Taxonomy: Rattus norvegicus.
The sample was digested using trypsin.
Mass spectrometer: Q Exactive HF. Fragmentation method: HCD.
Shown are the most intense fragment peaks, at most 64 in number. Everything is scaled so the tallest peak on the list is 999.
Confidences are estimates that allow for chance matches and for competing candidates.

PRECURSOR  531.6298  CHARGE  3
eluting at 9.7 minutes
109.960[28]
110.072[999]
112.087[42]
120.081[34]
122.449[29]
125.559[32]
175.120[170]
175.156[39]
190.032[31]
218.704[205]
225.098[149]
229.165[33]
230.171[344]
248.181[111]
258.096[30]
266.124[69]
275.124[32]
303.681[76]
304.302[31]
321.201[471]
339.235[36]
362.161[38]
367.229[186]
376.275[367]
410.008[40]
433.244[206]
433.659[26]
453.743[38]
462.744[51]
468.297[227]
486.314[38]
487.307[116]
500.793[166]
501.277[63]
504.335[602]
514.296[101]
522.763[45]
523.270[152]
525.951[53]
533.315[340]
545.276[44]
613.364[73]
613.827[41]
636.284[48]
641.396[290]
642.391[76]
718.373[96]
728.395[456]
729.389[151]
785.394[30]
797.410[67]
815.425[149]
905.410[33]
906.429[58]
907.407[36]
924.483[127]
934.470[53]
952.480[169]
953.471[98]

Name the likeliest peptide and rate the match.
1. (tmt)-HFVDSHHQK(tmt) - almost certain, 99%

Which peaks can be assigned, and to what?
immonium H (110.072) | y2 (504.335) | y3++ (321.201) | b4 (728.395) | y1 (376.275) | tag ion (230.171) | y3 (641.396) | y5++ (433.244) | b1 (367.229) | b6 (952.480) | b5 (815.425) | internal SH (225.098) | a6 (924.483) | y2-NH3 (487.307) | b2 (514.296) | b3 (613.364) | internal HQ (266.124) | b5-H2O (797.410) | b6-H2O (934.470) | precursor-NH3+++ (525.951) | b7++ (545.276) | y8++ (613.827) | a1 (339.235) | immonium F (120.081) | internal HH (275.124)

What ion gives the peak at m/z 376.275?
Ion: y1. m/z: 376.275. Corresponds to the last residue (K), charge 1+.

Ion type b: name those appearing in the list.
b1, b2, b3, b4, b5, b6 and b7.

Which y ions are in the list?
y1, y2, y3, y5 and y8.